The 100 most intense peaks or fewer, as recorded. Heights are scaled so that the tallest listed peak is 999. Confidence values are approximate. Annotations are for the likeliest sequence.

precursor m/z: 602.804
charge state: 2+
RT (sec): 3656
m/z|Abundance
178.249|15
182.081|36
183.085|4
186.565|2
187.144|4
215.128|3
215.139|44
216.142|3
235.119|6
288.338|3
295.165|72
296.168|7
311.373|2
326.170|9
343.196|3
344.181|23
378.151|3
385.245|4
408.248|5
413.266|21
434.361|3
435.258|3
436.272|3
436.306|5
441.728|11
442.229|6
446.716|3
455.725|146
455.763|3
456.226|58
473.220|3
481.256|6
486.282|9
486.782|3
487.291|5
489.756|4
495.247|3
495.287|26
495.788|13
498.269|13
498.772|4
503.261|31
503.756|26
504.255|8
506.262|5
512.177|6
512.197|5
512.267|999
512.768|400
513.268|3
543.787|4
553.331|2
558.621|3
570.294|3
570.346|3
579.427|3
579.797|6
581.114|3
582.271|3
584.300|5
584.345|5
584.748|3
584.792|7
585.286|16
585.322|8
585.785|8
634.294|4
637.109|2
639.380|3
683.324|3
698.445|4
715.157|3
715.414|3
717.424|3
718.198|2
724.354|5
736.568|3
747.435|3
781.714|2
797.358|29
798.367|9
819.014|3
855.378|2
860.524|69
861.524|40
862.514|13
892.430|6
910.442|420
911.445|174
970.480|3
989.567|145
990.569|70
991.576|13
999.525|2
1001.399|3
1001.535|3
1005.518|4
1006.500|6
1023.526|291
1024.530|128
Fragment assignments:
182.081 y1
295.165 y2
408.248 y3
724.354 y6
970.480 y8
235.119 b2
481.256 b4
797.358 b7
910.442 b8
455.725 b8(2+)
1023.526 b9
512.267 b9(2+)
892.430 b8-H2O
446.716 b8-H2O(2+)
1005.518 b9-H2O
1006.500 b9-NH3
503.261 b9-H2O(2+)
503.756 b9-NH3(2+)
183.085 y1 isotope
296.168 y2 isotope
456.226 b8(2+) isotope
504.255 b9-NH3(2+) isotope
512.768 b9(2+) isotope
513.268 b9(2+) 2nd isotope
798.367 b7 isotope
911.445 b8 isotope
1024.530 b9 isotope
Candidates:
* HPFVDSNLLY: 90%
Molecular formula: C57H81N13O16; Bond coverage: 5 of 9; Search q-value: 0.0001; Precursor neutral mass: 1203.593 Da

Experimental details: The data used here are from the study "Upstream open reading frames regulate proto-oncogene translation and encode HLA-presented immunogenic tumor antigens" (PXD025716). This one is from Homo sapiens. Experimental condition: material: CD34-enriched hematopoietic progenitor cells from mobilized blood; clinical group: benign (no hematological malignancy); extract: HLA class I peptides (W6/32 immunoaffinity); method: nano-LC-MS/MS, Orbitrap Fusion Lumos, CID, positive. No protease step here; the peptides were measured undigested. The data were collected using CID fragmentation.